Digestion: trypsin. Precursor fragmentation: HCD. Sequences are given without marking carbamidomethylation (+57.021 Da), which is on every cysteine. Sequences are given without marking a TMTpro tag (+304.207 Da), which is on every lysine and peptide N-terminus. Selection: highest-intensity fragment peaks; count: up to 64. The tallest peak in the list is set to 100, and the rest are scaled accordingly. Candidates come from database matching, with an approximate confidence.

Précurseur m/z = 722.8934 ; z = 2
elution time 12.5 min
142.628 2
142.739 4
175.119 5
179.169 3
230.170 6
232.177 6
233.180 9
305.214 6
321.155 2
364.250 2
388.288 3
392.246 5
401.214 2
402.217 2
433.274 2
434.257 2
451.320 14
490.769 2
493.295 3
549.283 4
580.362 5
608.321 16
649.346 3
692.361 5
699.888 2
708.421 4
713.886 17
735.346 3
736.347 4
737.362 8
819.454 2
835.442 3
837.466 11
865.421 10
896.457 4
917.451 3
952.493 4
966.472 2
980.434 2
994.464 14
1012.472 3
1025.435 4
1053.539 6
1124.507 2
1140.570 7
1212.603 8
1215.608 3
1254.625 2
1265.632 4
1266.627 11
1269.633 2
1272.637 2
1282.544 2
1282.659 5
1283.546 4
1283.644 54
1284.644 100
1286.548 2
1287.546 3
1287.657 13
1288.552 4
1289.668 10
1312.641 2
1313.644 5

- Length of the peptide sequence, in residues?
  A total of 7 residues.

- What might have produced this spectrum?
  STDEQEK (99%)

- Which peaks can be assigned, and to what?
  y1 (451.320); y2 (580.362); y3 (708.421); y4 (837.466); y5 (952.493); y6 (1053.539); b1 (392.246); b2 (493.295); b3 (608.321); b4 (737.362); b5 (865.421); b6 (994.464); y4-H2O (819.454); a1 (364.250); a6 (966.472); precursor-H2O 2+ (713.886); intact tag (305.214)

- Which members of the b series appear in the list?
  b1, b2, b3, b4, b5 and b6.

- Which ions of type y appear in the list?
  y1, y2, y3, y4, y5 and y6.

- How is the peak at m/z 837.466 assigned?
  At m/z 837.466: y4, corresponding to the last 4 residues (EQEK), charge 1+.

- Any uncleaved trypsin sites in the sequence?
  Missed sites: 0.